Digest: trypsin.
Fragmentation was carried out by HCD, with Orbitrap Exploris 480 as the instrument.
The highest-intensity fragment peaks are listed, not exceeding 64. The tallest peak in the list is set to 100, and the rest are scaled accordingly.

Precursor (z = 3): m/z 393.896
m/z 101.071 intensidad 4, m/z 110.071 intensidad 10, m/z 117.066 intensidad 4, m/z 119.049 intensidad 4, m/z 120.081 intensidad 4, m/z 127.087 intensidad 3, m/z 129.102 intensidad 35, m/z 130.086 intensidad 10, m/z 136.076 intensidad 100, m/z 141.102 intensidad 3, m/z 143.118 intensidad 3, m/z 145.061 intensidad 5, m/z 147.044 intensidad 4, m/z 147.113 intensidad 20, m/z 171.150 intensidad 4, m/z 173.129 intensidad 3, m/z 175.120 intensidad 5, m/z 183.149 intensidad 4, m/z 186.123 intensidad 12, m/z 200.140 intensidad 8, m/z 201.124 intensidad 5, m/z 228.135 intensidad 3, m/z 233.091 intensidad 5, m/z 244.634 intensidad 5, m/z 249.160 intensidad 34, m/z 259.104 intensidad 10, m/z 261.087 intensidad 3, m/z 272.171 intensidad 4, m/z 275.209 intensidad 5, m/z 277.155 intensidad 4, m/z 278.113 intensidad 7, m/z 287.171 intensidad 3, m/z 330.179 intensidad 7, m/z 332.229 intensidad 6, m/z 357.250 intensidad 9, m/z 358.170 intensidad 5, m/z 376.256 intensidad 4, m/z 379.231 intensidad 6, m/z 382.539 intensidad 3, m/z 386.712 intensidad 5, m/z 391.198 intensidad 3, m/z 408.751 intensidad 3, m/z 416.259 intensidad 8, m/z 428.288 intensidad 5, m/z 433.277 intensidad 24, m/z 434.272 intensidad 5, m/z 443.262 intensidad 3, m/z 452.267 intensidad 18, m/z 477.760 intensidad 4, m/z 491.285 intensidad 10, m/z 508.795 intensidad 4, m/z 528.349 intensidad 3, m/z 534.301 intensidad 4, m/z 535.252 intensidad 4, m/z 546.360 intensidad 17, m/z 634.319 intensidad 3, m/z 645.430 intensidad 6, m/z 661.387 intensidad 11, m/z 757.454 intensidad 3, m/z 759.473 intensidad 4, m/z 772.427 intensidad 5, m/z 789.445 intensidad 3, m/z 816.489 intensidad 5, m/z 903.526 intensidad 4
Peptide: YISGNVLTGKK, probability 99%
Backbone bonds with an ion: 9 of 10 | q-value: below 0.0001 | Protein match: Na(+)-translocating NADH-quinone reductase subunit A (nqrA, A0A139L7E0) | Residues: 301-311 | Precursor neutral mass: 1178.666 Da | Order not shown by the fragments: Y1-I2
Fragment assignments:
147.113  y1
275.209  y2
332.229  y3
433.277  y4
546.360  y5
645.430  y6
759.473  y7
816.489  y8
408.751  y8^2
903.526  y9
452.267  y9^2
277.155  b2
535.252  b5
634.319  b6
129.102  y1-18
130.086  y1-17
528.349  y5-18
443.262  y9-18^2
249.160  a2
117.066  SG-28 internal
145.061  SG internal
173.129  IS-28 internal
186.123  GK internal
201.124  IS internal
259.104  SGN internal
287.171  TGK internal
358.170  SGNV internal
136.076  imm. Y
Probably co-isolated: YNLQGIDTKK [z=3] - b2 278.113, y3 376.256, b3 391.198, y4 491.285, y6 661.387, y7 789.445